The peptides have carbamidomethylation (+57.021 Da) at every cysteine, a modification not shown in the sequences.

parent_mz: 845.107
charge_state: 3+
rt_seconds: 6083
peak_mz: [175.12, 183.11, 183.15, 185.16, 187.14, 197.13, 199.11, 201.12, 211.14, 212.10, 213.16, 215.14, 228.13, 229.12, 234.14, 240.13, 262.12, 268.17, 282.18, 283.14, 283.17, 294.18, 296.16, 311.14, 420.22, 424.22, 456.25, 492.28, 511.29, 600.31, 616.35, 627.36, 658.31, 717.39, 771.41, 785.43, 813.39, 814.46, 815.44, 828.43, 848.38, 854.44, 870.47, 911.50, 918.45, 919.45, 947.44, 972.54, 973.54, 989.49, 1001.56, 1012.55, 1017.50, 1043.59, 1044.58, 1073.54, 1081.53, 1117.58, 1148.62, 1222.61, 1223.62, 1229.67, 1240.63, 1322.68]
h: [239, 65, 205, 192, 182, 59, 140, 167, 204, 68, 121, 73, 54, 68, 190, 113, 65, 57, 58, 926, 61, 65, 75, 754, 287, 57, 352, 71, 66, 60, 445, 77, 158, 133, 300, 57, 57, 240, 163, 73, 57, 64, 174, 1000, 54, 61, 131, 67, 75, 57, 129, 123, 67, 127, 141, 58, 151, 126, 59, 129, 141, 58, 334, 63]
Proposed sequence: FYLPLTQAM(ox)LVGGNTPPTPVWSK
ID confidence: 0.99
Modified residues: oxidation on M9
Molecular formula: C119H181N27O32S
Calculated mass: 2532.3087 Da
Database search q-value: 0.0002
What each peak is:
183.15 int(LP-CO)
185.16 int(LV-CO)
187.14 int(LT-CO)
197.13 int(PV)
199.11 int(TP)
211.14 int(LP)
213.16 int(LV)
215.14 int(LT)
234.14 y_2
283.14 a_2
296.16 int(TPP)
311.14 b_2
420.22 y_3
424.22 b_3
456.25 y_8^2
492.28 int(PPTPV)
511.29 int(PLTQA)
616.35 y_5
717.39 y_6
911.50 y_8
1012.55 y_9
1081.53 b_9
1222.61 y_12-H2O
1223.62 y_12-H2O iso1
1240.63 y_12
1322.68 y_13-NH3

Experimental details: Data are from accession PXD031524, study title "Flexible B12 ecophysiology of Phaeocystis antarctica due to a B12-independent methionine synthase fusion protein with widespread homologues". This sample is of Phaeocystis antarctica origin. The digest was prepared with trypsin. The instrument used was Q Exactive.